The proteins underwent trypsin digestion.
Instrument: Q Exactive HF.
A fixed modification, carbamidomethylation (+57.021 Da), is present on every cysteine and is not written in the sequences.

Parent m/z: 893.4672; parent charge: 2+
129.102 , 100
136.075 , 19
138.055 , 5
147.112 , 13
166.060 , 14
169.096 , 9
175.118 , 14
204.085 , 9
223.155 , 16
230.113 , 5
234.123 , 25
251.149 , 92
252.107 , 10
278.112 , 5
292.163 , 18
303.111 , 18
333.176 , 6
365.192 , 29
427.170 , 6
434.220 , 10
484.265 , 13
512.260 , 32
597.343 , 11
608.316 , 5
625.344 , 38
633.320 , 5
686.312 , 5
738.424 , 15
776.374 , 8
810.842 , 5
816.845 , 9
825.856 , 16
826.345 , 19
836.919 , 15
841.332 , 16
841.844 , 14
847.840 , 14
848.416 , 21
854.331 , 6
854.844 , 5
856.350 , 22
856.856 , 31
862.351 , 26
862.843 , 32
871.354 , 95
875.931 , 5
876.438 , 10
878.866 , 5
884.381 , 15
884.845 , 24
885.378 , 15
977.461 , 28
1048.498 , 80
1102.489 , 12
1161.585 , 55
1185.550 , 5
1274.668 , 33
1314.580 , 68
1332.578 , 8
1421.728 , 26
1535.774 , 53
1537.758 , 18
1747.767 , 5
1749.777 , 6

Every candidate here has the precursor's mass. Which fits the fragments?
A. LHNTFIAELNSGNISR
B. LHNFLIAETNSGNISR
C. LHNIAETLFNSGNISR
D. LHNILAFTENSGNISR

LHNFLIAETNSGNISR, candidate B. Per candidate, the matched b and y ions number 7 for A, 14 for B, 7 for C and 8 for D.

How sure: high
What each peak is: y1 175.118; a2 223.155; b2 251.149; internal-HN 252.107; b3 365.192; a4 484.265; b4 512.260; b5-NH3 608.316; b5 625.344; b6 738.424; y15++ 836.919; y8 848.416; y9 977.461; y10 1048.498; y11 1161.585; y12 1274.668; y13 1421.728; y14 1535.774